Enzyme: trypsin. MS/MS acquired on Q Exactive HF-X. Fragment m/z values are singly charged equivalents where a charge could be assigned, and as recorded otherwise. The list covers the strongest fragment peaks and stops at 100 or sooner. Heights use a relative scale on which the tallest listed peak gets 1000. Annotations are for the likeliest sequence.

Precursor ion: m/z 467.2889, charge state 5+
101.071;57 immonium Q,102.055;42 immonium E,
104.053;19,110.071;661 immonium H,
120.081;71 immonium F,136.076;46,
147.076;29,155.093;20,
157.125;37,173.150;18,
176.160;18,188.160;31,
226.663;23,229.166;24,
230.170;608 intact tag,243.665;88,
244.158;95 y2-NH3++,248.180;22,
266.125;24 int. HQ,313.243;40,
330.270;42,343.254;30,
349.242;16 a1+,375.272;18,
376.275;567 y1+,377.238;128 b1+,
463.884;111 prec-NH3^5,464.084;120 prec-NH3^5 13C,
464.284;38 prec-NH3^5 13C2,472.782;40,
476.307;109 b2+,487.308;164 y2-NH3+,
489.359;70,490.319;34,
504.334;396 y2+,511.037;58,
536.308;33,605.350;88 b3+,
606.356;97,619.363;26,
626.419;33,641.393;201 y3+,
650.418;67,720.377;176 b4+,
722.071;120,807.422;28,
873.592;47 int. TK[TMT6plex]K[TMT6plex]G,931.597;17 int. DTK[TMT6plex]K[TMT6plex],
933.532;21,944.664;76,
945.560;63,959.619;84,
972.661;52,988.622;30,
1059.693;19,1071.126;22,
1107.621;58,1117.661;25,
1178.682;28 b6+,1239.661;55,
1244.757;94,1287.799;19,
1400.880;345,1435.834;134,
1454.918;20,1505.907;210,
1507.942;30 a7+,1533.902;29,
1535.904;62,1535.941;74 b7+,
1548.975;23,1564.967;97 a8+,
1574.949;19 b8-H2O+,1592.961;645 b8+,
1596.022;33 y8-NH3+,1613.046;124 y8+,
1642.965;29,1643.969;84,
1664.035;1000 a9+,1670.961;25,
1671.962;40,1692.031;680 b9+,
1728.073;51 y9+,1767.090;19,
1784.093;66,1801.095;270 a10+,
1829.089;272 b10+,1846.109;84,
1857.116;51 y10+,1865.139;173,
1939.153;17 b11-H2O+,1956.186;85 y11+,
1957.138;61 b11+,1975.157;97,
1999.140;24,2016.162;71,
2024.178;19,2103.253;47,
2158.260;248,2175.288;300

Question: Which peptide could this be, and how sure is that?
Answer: [TMT6plex]-FVEDTK[TMT6plex]K[TMT6plex]GVHQK[TMT6plex] [0.99]

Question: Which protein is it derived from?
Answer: Carbonyl reductase [NADPH] 1 (CBR1, P16152), residues 175 to 186.

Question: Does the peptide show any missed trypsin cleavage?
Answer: The missed-cleavage count is 2, with no cut after K6 and K7.